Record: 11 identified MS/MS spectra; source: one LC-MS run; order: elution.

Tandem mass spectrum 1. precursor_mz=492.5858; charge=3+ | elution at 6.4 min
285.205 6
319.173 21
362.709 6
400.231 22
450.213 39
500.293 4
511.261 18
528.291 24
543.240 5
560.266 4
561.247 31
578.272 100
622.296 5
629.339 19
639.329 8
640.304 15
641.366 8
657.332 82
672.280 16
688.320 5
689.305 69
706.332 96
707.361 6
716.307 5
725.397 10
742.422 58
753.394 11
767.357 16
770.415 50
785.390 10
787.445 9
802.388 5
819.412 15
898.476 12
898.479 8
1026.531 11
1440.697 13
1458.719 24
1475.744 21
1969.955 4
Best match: RKDQEIQQMSGR (very high)
Chemical formula: C58H102N22O21S; Theoretical neutral mass: 1474.7311 Da; Cleavages seen: 8 of 11
Matched peaks:
319.173,y3
450.213,y4
578.272,y5
706.332,y6
819.412,y7
285.205,b2
400.231,b3
528.291,b4
657.332,b5
770.415,b6
898.476,b7
1026.531,b8
560.266,y5-H2O
561.247,y5-NH3
688.320,y6-H2O
689.305,y6-NH3
802.388,y7-NH3
511.261,b4-NH3
640.304,b5-NH3
753.394,b6-NH3
500.293,a4
629.339,a5
742.422,a6
1475.744,precursor

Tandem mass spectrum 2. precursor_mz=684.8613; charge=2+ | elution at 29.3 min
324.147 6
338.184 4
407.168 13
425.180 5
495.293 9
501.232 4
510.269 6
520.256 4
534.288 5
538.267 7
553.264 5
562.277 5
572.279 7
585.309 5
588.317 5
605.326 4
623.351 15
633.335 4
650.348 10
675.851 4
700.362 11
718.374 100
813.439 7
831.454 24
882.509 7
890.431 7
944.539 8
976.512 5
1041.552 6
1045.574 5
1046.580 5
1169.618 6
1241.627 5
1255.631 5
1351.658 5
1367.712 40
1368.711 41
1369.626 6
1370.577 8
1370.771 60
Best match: HWYAVEVTHVK (high)
Chemical formula: C65H93N17O16; Theoretical neutral mass: 1367.6986 Da; Cleavages seen: 3 of 10
Matched peaks:
882.509,y8
1045.574,y9
324.147,b2
562.277,b9²⁺
553.264,b9-H2O²⁺
675.851,precursor-H2O²⁺
1368.711,precursor
1046.580,y9 13C

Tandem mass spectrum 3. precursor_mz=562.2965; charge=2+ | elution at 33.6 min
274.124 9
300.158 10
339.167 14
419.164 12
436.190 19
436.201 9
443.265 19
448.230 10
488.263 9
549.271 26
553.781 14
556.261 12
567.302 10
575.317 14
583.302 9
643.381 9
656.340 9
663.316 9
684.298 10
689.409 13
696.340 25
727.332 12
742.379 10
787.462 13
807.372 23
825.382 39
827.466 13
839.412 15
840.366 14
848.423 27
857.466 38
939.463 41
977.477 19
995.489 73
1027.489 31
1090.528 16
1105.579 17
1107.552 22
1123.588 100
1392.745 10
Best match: KGLEFLC(cam)EK (very high)
Chemical formula: C50H82N12O15S; Theoretical neutral mass: 1122.5743 Da; Cleavages seen: 6 of 8
Matched peaks:
436.190,y3
549.271,y4
696.340,y5
825.382,y6
995.489,y8
575.317,b5
977.477,b8
419.164,y3-NH3
807.372,y6-H2O
553.781,precursor-NH3²⁺
1123.588,precursor
300.158,GLE internal

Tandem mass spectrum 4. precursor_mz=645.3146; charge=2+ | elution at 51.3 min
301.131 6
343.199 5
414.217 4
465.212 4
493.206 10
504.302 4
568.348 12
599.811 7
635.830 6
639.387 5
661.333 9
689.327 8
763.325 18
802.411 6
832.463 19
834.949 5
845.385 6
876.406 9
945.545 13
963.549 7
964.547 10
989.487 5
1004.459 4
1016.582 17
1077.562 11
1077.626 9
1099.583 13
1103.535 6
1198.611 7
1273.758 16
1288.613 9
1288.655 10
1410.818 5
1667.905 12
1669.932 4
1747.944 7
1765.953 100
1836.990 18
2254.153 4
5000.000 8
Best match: WNIISEAADDR (high)
Chemical formula: C55H84N16O20; Theoretical neutral mass: 1288.6048 Da; Cleavages seen: 4 of 10
Matched peaks:
763.325,y7
876.406,y8
989.487,y9
1103.535,y10
301.131,b2
414.217,b3

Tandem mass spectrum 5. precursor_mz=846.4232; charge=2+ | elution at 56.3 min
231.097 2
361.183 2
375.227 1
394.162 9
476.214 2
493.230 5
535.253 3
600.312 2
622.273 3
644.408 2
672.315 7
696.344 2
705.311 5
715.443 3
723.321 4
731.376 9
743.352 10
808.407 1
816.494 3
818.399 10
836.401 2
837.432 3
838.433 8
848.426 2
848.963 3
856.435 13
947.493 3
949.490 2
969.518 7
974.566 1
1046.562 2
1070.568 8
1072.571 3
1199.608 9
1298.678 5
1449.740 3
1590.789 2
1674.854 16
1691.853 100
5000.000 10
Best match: TEYVETIIAHC(cam)IDK (very high)
Chemical formula: C74H118N18O25S; Theoretical neutral mass: 1690.8236 Da; Cleavages seen: 11 of 13
Matched peaks:
375.227,y3
535.253,y4
672.315,y5
743.352,y6
856.435,y7
969.518,y8
1070.568,y9
1199.608,y10
600.312,y10²⁺
1298.678,y11
731.376,y12²⁺
1590.789,y13
231.097,b2
394.162,b3
493.230,b4
622.273,b5
723.321,b6
836.401,b7
949.490,b8
838.433,y7-H2O
705.311,b6-H2O
818.399,b7-H2O
808.407,a7

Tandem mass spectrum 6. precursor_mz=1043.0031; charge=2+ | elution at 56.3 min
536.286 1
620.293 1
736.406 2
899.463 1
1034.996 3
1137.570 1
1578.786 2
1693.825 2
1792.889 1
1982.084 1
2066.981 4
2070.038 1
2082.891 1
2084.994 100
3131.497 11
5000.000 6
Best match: YEVDLAEQTHYTVFNQK (high)
Chemical formula: C94H137N23O31; Theoretical neutral mass: 2083.9851 Da; Cleavages seen: 8 of 16
Matched peaks:
536.286,y4
736.406,y6
899.463,y7
1137.570,y9
1578.786,y13
1693.825,y14
1792.889,y15
620.293,b5
2084.994,precursor

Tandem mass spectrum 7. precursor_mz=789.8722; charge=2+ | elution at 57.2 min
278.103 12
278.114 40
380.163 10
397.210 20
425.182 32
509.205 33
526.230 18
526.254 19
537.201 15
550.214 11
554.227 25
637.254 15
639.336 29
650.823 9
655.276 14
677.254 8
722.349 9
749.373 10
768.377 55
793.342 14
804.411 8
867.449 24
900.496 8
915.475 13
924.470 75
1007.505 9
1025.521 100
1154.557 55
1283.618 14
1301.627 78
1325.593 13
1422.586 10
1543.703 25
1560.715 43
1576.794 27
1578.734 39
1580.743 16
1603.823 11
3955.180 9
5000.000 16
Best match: YNFETGVELESYK (very high)
Chemical formula: C72H103N15O25; Theoretical neutral mass: 1577.7250 Da; Cleavages seen: 9 of 12
Matched peaks:
397.210,y3
526.254,y4
639.336,y5
768.377,y6
867.449,y7
924.470,y8
1025.521,y9
1154.557,y10
1301.627,y11
278.114,b2
425.182,b3
554.227,b4
655.276,b5
1007.505,y9-H2O
1283.618,y11-H2O
537.201,b4-NH3
637.254,b5-H2O
526.230,a4
1578.734,precursor

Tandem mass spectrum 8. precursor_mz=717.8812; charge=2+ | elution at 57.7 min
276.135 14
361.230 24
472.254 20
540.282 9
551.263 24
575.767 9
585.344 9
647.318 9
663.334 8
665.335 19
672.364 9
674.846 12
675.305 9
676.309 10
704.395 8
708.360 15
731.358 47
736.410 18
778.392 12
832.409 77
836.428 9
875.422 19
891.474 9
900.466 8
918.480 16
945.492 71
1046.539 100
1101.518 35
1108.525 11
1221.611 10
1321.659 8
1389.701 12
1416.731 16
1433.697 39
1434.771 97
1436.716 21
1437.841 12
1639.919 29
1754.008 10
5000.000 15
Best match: GAFITITGDDVTPK (high)
Chemical formula: C64H103N15O22; Theoretical neutral mass: 1433.7402 Da; Cleavages seen: 5 of 13
Matched peaks:
731.358,y7
832.409,y8
945.492,y9
1046.539,y10
276.135,b3
704.395,b7
472.254,b5-H2O
585.344,b6-H2O

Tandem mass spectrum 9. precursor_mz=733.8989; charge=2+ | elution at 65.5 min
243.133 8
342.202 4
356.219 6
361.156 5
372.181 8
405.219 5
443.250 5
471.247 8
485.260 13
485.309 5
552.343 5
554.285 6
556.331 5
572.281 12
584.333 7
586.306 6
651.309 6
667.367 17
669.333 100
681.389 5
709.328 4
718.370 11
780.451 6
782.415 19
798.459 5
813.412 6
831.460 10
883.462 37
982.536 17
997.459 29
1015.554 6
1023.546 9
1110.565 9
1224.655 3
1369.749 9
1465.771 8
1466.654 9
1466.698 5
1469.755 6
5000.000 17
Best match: IELEVTLPGPGEGR (very high)
Chemical formula: C64H107N17O22; Theoretical neutral mass: 1465.7777 Da; Cleavages seen: 7 of 13
Matched peaks:
572.281,y6
669.333,y7
782.415,y8
883.462,y9
982.536,y10
1224.655,y12
243.133,b2
356.219,b3
485.260,b4
584.333,b5
798.459,b7
667.367,b6-H2O
780.451,b7-H2O
556.331,a5
342.202,LEV internal
443.250,LEVT internal
471.247,ELEV internal

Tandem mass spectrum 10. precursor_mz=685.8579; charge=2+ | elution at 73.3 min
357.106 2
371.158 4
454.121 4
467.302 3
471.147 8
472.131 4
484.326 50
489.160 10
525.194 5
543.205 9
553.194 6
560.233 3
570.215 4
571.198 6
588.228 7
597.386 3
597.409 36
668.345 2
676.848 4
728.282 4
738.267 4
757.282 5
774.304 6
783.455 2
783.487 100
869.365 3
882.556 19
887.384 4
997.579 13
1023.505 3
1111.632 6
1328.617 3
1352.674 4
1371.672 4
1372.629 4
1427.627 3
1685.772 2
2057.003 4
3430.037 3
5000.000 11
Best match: GDTNEAWLPLVR (high)
Chemical formula: C61H95N17O19; Theoretical neutral mass: 1369.6990 Da; Cleavages seen: 3 of 11
Matched peaks:
484.326,y4
597.409,y5
783.487,y6
588.228,b6
774.304,b7
887.384,b8
467.302,y4-NH3
570.215,b6-H2O
571.198,b6-NH3
757.282,b7-NH3
560.233,a6
676.848,precursor-H2O²⁺

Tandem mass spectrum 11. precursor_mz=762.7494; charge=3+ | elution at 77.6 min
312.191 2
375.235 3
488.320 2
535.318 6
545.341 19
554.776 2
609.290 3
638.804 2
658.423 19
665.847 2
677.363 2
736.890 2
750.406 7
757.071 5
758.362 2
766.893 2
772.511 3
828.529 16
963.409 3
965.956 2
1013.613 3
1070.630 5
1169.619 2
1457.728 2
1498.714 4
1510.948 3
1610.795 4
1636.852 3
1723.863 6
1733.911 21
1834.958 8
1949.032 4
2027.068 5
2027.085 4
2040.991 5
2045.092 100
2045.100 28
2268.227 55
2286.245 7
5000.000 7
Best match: QIPLTPHENWGGQGLLGLSIR (very high)
Chemical formula: C103H164N30O29; Theoretical neutral mass: 2285.2280 Da; Cleavages seen: 13 of 20
Matched peaks:
375.235,y3
488.320,y4
545.341,y5
658.423,y6
828.529,y8
1013.613,y10
1070.630,y11
750.406,y14²⁺
1636.852,y15
1733.911,y16
1834.958,y17
2045.092,y19
758.362,b14²⁺
677.363,y13-NH3²⁺
2027.085,y19-H2O
535.318,b5-H2O
1498.714,b14-NH3
1610.795,b15-H2O
757.071,precursor-NH3³⁺
2286.245,precursor
312.191,PLT internal

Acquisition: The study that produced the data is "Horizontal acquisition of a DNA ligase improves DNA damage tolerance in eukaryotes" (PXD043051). The sample is from Adineta vaga. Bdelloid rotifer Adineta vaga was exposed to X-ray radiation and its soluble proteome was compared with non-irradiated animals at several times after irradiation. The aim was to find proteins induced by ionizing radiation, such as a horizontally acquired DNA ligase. The sample: material: whole animal soluble protein extract. The proteins had been digested by trypsin. The measurements were made on timsTOF Pro.